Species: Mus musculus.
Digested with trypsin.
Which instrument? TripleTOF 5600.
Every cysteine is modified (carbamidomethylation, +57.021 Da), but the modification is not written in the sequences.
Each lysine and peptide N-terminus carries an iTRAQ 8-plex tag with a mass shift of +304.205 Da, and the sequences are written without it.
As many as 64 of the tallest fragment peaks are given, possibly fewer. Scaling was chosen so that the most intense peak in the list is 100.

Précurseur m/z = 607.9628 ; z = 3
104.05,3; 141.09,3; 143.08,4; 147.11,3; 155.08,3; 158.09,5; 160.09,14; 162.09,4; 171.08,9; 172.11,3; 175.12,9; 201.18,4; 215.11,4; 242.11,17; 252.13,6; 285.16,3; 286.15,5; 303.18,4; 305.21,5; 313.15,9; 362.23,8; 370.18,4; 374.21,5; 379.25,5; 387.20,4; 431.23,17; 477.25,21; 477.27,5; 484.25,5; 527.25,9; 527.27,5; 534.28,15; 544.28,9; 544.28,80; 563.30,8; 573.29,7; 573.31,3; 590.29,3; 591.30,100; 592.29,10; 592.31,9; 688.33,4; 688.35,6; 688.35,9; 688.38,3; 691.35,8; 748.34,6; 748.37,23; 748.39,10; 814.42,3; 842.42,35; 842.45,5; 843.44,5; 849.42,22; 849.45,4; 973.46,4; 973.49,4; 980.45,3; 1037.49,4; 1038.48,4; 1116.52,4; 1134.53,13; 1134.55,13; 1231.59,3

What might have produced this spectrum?
GDGGPPGMTGFP[Oxidation]GAAGR (0.99)

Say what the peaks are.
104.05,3 imm M; 141.09,3 ?; 143.08,4 int. AA; 147.11,3 ?; 155.08,3 int. GP; 158.09,5 y1-NH3; 160.09,14 ?; 162.09,4 ?; 171.08,9 int. P[Oxidation]G; 172.11,3 ?; 175.12,9 y1; 201.18,4 ?; 215.11,4 y2-NH3; 242.11,17 int. P[Oxidation]GA; 252.13,6 int. GPP; 285.16,3 ?; 286.15,5 y3-NH3; 303.18,4 y3; 305.21,5 ?; 313.15,9 int. P[Oxidation]GAA; 362.23,8 b1; 370.18,4 ?; 374.21,5 y4; 379.25,5 ?; 387.20,4 ?; 431.23,17 y5; 477.25,21 ?; 477.27,5 b2; 484.25,5 ?; 527.25,9 y6-NH3; 527.27,5 ?; 534.28,15 b3; 544.28,9 ?; 544.28,80 y6; 563.30,8 ?; 573.29,7 b4-H2O; 573.31,3 ?; 590.29,3 ?; 591.30,100 b4; 592.29,10 ?; 592.31,9 ?; 688.33,4 ?; 688.35,6 ?; 688.35,9 b5; 688.38,3 ?; 691.35,8 y7; 748.34,6 ?; 748.37,23 y8; 748.39,10 ?; 814.42,3 ?; 842.42,35 b7; 842.45,5 ?; 843.44,5 ?; 849.42,22 y9; 849.45,4 ?; 973.46,4 b8; 973.49,4 ?; 980.45,3 y10; 1037.49,4 y11; 1038.48,4 ?; 1116.52,4 y12-H2O; 1134.53,13 y12; 1134.55,13 ?; 1231.59,3 y13

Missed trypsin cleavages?
No missed sites.